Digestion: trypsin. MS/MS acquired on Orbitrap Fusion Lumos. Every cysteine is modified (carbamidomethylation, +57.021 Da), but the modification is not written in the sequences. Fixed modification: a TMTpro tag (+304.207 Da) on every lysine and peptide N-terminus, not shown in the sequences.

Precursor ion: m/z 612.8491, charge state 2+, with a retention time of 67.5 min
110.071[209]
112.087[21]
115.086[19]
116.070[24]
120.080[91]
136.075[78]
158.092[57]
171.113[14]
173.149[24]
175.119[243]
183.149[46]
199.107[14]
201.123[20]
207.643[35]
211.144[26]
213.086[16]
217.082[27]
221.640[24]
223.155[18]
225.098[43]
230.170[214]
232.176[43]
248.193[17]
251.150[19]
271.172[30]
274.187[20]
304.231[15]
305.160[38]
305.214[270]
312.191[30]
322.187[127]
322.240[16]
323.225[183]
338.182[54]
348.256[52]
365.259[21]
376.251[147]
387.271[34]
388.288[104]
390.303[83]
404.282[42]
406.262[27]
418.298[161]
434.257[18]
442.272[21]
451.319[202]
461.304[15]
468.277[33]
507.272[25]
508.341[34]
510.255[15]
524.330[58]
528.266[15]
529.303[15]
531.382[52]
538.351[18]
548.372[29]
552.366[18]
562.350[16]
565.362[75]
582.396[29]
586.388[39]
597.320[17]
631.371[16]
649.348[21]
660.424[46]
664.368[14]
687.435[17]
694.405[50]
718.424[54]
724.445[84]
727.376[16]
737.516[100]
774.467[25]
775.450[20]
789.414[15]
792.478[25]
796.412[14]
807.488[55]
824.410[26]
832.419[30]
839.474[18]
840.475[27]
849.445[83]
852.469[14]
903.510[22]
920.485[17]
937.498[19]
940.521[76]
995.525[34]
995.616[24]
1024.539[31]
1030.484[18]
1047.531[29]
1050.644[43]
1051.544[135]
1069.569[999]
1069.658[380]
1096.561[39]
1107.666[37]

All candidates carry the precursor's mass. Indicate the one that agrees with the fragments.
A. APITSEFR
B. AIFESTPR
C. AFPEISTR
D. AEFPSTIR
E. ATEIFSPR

Pick A, APITSEFR.

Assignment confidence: 98%
Peak identities: immonium R-NH3 = 112.087, immonium F = 120.080, y1-NH3 = 158.092, y1 = 175.119, y2-NH3 = 305.160, tag ion = 305.214, y2 = 322.187, a1 = 348.256, b1 = 376.251, b3 = 586.388, b4 = 687.435, b5 = 774.467, y7-NH3 = 832.419, y7 = 849.445, b6 = 903.510